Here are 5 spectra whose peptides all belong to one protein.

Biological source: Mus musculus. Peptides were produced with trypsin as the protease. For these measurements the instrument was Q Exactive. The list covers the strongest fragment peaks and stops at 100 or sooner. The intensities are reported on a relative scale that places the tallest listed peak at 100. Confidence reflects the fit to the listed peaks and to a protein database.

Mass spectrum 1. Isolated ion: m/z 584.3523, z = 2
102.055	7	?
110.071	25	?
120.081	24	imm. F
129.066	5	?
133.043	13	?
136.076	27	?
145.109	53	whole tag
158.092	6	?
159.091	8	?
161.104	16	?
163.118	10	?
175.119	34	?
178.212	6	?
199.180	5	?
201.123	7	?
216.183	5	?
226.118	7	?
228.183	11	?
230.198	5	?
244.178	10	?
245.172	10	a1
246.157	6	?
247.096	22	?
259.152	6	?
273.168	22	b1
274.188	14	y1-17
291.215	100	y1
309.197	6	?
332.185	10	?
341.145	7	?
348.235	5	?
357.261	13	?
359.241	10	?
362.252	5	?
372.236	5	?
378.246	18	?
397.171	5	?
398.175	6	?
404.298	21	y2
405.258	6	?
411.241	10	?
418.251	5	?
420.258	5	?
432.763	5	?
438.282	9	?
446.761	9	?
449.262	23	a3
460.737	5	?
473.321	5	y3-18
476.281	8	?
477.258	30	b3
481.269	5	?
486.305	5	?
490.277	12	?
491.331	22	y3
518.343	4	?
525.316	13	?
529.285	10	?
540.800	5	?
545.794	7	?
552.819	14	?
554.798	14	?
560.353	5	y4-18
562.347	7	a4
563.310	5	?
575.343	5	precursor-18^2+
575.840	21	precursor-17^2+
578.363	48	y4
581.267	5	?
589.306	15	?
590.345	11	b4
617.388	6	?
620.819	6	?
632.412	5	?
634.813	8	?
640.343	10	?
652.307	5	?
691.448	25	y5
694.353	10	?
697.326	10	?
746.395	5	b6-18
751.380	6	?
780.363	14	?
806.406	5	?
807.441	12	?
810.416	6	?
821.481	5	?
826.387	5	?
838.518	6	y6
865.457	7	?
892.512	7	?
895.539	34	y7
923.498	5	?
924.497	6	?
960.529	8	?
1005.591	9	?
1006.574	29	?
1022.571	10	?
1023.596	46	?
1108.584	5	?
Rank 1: [+144.1021]-QGFISSLK[+144.1021] (99%)

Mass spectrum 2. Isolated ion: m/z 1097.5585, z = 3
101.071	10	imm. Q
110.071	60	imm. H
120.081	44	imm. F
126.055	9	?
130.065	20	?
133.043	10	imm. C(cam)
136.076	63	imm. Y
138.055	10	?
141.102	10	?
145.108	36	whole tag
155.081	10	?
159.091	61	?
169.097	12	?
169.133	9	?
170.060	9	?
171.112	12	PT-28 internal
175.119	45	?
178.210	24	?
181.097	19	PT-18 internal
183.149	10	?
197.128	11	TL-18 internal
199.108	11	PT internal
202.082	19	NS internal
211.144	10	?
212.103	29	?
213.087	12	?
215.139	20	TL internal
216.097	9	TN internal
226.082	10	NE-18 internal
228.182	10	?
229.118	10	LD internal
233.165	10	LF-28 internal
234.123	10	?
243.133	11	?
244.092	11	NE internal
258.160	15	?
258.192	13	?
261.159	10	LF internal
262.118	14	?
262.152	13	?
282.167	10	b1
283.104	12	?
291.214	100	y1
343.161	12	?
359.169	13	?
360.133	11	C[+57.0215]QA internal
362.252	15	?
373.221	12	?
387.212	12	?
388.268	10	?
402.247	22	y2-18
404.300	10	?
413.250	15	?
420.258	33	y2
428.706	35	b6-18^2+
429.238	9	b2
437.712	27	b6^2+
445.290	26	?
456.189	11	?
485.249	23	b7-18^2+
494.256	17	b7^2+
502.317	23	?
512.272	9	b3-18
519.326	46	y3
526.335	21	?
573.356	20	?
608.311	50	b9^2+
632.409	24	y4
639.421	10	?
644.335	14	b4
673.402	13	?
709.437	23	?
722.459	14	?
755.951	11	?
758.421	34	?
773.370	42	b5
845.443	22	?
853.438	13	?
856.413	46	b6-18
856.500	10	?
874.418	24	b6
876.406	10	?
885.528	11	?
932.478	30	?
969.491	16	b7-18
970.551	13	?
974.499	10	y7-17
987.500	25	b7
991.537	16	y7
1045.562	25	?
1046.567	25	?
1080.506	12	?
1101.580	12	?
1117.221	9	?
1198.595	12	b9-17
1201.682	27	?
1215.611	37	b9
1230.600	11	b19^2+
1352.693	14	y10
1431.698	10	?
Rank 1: [+144.1021]-HFTNETLLDVLFYNSPTYC[+57.0215]QAIVEK[+144.1021] (99%)

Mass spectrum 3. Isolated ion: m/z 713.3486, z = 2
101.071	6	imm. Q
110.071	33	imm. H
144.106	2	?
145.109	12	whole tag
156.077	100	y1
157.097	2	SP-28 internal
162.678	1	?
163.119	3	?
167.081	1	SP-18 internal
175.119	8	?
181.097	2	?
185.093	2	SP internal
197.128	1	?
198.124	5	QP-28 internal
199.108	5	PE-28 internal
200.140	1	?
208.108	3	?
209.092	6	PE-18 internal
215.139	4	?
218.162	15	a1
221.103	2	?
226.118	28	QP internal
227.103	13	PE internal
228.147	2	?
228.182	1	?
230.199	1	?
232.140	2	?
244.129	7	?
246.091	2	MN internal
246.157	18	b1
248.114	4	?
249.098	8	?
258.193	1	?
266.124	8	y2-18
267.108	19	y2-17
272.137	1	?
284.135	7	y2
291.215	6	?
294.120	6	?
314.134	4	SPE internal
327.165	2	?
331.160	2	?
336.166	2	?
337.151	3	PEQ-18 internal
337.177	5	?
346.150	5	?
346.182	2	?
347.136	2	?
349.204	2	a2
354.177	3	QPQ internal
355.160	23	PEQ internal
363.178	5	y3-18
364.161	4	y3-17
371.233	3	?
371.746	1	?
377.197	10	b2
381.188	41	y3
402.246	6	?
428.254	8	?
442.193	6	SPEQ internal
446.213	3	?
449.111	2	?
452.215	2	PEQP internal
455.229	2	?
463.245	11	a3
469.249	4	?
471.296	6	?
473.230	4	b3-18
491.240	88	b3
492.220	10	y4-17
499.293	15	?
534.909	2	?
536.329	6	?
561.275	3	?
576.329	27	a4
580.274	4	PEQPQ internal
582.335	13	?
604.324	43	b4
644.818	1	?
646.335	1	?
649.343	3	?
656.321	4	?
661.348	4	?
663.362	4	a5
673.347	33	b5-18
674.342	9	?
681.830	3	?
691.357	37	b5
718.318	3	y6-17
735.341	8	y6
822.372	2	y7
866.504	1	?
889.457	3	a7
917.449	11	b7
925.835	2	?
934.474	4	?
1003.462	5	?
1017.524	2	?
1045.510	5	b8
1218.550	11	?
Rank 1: [+144.1021]-TMNISPEQPQH (99%)

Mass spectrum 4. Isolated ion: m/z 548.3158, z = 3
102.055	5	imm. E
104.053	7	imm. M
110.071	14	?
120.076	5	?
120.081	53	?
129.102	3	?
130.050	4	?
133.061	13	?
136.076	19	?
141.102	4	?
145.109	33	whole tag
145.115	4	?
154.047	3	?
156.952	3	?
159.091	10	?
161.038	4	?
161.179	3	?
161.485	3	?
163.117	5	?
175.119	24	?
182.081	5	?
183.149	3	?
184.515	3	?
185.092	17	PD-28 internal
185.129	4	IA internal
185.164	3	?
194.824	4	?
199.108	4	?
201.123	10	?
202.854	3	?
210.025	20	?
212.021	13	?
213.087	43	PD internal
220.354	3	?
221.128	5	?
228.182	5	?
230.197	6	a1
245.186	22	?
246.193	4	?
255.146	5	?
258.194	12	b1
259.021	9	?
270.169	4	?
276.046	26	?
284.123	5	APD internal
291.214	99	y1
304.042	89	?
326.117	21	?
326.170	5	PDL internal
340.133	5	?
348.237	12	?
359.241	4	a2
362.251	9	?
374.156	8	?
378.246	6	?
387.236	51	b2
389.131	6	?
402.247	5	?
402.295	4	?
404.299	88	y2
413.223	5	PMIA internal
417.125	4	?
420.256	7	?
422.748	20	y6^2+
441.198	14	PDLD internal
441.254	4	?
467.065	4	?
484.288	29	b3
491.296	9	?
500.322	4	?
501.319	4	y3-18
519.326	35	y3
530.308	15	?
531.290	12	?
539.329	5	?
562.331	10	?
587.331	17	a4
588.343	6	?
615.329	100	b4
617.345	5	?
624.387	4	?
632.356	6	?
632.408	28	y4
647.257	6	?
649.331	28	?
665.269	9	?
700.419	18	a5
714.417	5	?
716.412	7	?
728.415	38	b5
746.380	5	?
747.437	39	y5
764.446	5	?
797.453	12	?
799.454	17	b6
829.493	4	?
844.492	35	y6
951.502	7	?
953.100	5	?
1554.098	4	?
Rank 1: [+144.1021]-LEPMIAPDLDLK[+144.1021] (99%)

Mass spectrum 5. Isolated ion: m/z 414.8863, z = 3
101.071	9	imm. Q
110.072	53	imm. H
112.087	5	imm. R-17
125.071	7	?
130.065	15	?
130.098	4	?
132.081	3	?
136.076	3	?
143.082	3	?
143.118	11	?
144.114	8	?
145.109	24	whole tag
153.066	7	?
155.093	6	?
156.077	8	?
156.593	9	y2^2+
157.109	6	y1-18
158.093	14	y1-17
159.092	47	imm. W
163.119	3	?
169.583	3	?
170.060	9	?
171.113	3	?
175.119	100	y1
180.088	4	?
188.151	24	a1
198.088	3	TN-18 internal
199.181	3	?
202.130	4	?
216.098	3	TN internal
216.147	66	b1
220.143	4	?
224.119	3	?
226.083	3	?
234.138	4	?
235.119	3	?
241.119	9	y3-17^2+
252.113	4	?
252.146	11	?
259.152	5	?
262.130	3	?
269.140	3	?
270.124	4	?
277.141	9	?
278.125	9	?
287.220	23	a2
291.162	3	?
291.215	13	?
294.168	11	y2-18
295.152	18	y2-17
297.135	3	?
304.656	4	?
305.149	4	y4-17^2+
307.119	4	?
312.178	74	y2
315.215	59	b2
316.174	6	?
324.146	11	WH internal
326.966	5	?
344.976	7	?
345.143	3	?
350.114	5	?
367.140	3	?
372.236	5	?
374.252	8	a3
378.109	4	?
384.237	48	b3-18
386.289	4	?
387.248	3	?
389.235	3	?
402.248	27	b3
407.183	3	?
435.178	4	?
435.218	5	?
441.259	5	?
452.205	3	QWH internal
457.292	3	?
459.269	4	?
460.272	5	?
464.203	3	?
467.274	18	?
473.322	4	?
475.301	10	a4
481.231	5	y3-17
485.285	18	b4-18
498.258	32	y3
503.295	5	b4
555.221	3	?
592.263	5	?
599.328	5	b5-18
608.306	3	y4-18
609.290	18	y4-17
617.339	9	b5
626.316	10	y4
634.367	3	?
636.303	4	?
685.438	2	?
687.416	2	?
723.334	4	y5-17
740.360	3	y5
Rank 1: [+144.1021]-AVSTNQWHR (99%)

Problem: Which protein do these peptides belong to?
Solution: SEC23-interacting protein (Sec23ip, Q6NZC7).

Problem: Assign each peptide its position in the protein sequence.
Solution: AVSTNQWHR (369-377), HFTNETLLDVLFYNSPTYCQAIVEK (526-550), LEPMIAPDLDLK (829-840), QGFISSLK (870-877), TMNISPEQPQH (988-998).

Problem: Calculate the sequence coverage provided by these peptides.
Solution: 65 out of 998 residues (7%).